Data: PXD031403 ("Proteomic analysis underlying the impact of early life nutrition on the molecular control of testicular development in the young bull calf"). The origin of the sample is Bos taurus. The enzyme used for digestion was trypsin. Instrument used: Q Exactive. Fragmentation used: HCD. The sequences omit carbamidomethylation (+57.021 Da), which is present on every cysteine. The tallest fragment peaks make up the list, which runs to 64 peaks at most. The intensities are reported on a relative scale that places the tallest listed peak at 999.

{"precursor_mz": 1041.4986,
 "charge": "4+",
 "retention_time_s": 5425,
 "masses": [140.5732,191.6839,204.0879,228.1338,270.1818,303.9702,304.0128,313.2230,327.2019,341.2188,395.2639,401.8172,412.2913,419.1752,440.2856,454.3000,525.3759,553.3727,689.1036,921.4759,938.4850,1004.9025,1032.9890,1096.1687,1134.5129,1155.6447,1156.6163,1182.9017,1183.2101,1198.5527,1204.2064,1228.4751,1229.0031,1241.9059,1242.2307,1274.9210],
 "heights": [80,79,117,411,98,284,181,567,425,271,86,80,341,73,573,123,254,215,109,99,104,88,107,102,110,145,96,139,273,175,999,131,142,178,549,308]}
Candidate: LGGIVLPNDGQCHLENDVYTM[Oxidation]SHYYDYPSIAHLVQK, probability 60%
Ions assigned: y(10)+ at 1155.6447, y(30)+++ at 1204.2064, y(31)+++ at 1241.9059, y(32)+++ at 1274.9210, b(3)+ at 228.1338, b(4)+ at 341.2188, b(5)+ at 440.2856, b(6)+ at 553.3727, a(4)+ at 313.2230, a(5)+ at 412.2913, a(6)+ at 525.3759, GIV internal at 270.1818, GGIV internal at 327.2019, y(31)+++ isotope at 1242.2307